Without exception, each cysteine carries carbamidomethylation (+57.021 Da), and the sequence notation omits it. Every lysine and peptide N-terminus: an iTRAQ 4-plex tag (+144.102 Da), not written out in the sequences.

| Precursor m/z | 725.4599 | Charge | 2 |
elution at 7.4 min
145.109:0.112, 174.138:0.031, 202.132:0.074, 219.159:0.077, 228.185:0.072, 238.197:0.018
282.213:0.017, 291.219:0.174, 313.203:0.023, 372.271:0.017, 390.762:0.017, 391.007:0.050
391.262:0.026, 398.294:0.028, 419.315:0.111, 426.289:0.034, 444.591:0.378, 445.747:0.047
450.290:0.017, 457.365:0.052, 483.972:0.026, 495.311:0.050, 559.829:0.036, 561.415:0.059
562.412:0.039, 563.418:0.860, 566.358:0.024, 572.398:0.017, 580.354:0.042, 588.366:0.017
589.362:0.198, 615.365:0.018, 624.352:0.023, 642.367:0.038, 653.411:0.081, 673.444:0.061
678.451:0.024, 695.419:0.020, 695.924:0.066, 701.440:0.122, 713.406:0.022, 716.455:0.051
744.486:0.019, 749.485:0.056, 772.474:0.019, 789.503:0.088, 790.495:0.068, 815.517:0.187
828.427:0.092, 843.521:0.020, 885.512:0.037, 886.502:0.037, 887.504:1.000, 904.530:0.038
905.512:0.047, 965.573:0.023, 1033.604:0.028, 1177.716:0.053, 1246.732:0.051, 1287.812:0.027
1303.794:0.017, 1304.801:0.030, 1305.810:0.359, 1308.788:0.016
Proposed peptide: FKAHDKK [98%]
Modified residues: only the fixed ones; Calculated mass: 1448.8951 Da; Matched intensity: 45%; Cleavages seen: 4 of 6; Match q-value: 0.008; From protein: Erbin (ERBIN, Q96RT1); Residues: 720-726; Protein's organism: Homo sapiens; Measured neutral mass: 1448.905 Da
Peaks accounted for:
145.109:0.112 [cleaved tag], 174.138:0.031 [?], 202.132:0.074 [?], 219.159:0.077 [?], 228.185:0.072 [?], 238.197:0.018 [?]
282.213:0.017 [?], 291.219:0.174 [y(1)], 313.203:0.023 [?], 372.271:0.017 [?], 390.762:0.017 [?], 391.007:0.050 [?]
391.262:0.026 [?], 398.294:0.028 [?], 419.315:0.111 [?], 426.289:0.034 [?], 444.591:0.378 [?], 445.747:0.047 [?]
450.290:0.017 [?], 457.365:0.052 [?], 483.972:0.026 [?], 495.311:0.050 [?], 559.829:0.036 [?], 561.415:0.059 [?]
562.412:0.039 [?], 563.418:0.860 [y(2)], 566.358:0.024 [?], 572.398:0.017 [?], 580.354:0.042 [b(6)++], 588.366:0.017 [?]
589.362:0.198 [?], 615.365:0.018 [?], 624.352:0.023 [?], 642.367:0.038 [?], 653.411:0.081 [?], 673.444:0.061 [?]
678.451:0.024 [y(3)], 695.419:0.020 [?], 695.924:0.066 [?], 701.440:0.122 [?], 713.406:0.022 [?], 716.455:0.051 [precursor-H2O++]
744.486:0.019 [a(4)], 749.485:0.056 [?], 772.474:0.019 [b(4)], 789.503:0.088 [?], 790.495:0.068 [?], 815.517:0.187 [y(4)]
828.427:0.092 [?], 843.521:0.020 [?], 885.512:0.037 [?], 886.502:0.037 [?], 887.504:1.000 [b(5)], 904.530:0.038 [?]
905.512:0.047 [?], 965.573:0.023 [?], 1033.604:0.028 [?], 1177.716:0.053 [?], 1246.732:0.051 [?], 1287.812:0.027 [?]
1303.794:0.017 [?], 1304.801:0.030 [?], 1305.810:0.359 [?], 1308.788:0.016 [?]

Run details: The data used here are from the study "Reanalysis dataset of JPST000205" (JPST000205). Source species: Homo sapiens. Conditions of this sample: strain: HCT116; material: cells; health: colorectal cancer; itraq mix: metastatic clone (116, 117) vs non-metastatic parent clone (114, 115). Proteolytic enzyme: trypsin. Data were collected on LTQ Orbitrap Velos.